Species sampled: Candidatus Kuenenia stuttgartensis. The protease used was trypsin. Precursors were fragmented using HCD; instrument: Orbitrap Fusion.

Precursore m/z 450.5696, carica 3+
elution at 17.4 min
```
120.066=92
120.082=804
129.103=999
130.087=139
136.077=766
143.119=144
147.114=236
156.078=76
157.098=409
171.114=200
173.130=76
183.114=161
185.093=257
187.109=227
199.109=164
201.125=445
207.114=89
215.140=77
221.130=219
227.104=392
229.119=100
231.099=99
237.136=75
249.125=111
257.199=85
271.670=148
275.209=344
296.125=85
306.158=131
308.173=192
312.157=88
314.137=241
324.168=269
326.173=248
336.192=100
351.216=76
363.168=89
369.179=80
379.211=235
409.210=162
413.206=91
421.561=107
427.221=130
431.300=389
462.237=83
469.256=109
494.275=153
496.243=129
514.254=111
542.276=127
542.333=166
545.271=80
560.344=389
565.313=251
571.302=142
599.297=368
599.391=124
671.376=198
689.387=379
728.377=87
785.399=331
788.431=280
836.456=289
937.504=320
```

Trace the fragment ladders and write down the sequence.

Precursor neutral mass is 1348.687 Da (m/z 450.5696, charge state 3+).

With water plus a proton (19.018) as the starting point, the y ladder from the C-terminus reads:
y1 147.114: +128.096 = K
y2 275.209: +128.095 = K
y 431.300: +156.091 = a gap consistent with R, or G + V
y 560.344: +129.044 = E
y 689.387: +129.043 = E
y 836.456: +147.069 = F
y 937.504: +101.048 = T
Whole peptide (MH+) minus the last y ion: 412.19 = an open gap

b series (read from the N-terminus; start 1.007, a proton):
b2 185.093: +184.086 = a gap consistent with P + S
b3 314.137: +129.044 = E
b4 413.206: +99.069 = V
b5 514.254: +101.048 = T

These singly charged ions give only part of the sequence: [184.086]EVTFEE[156.091]KK.

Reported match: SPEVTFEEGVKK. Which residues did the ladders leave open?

SP accounts for the 184.086 gap (calc. 184.085).
GV accounts for the 156.091 gap (calc. 156.090).
The whole peptide comes to 1348.687 Da, against 1348.687 measured.

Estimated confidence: very high, 99%
Ion assignments: 147.114 (y1), 275.209 (y2), 431.300 (y4), 560.344 (y5), 689.387 (y6), 836.456 (y7), 937.504 (y8), 469.256 (y8(2+)), 421.561 (y11(3+)), 185.093 (b2), 314.137 (b3), 413.206 (b4), 514.254 (b5), 129.103 (y1-H2O), 130.087 (y1-NH3), 257.199 (y2-H2O), 542.333 (y5-H2O), 271.670 (y5-H2O(2+)), 671.376 (y6-H2O), 336.192 (y6-H2O(2+)), 296.125 (b3-H2O), 496.243 (b5-H2O), 157.098 (a2), 326.173 (int(PEV)), 427.221 (int(PEVT)), 120.082 (imm F)